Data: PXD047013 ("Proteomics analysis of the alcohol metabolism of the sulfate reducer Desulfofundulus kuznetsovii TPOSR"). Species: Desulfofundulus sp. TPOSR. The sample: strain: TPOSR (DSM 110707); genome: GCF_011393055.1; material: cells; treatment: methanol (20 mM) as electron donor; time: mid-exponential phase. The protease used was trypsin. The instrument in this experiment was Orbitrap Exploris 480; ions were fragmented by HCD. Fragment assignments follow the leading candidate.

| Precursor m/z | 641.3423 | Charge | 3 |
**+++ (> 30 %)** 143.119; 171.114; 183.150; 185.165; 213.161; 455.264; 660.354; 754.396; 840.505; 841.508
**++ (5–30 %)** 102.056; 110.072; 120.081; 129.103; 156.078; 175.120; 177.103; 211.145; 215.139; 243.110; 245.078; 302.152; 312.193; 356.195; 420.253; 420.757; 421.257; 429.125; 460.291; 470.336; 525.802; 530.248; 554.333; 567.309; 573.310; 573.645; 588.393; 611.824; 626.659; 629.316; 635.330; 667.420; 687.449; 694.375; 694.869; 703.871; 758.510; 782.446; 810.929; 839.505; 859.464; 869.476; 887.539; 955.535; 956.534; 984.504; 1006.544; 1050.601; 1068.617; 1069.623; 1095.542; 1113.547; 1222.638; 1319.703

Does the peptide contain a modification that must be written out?
The answer is no.

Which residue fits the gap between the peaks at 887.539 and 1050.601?
Here the gap is 163.062, a match for tyrosine (Y) with its residue mass of 163.063.

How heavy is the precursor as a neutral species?
A neutral mass of 1921.005 Da follows from (m/z − 1.00728) × 3.

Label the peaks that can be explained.
- 102.06: Imm-E
- 120.08: Imm-F
- 175.12: y(1)
- 177.10: a(2)
- 302.15: b(3)
- 312.19: internal PIT
- 460.29: y(4)
- 525.80: y(9)^2
- 573.31: y(16)^3
- 573.65: y(16)^3 M+1
- 588.39: y(5)
- 611.82: y(11)^2
- 660.35: y(12)^2
- 687.45: y(6)
- 694.87: y(13)-18^2
- 703.87: y(13)^2
- 754.40: y(14)^2
- 810.93: y(15)^2
- 859.46: y(16)^2
- 887.54: y(8)
- 1050.60: y(9)
- 1222.64: y(11)
- 1319.70: y(12)

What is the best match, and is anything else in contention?
#1 GFPITSPGDYEAVKTIAR (0.99)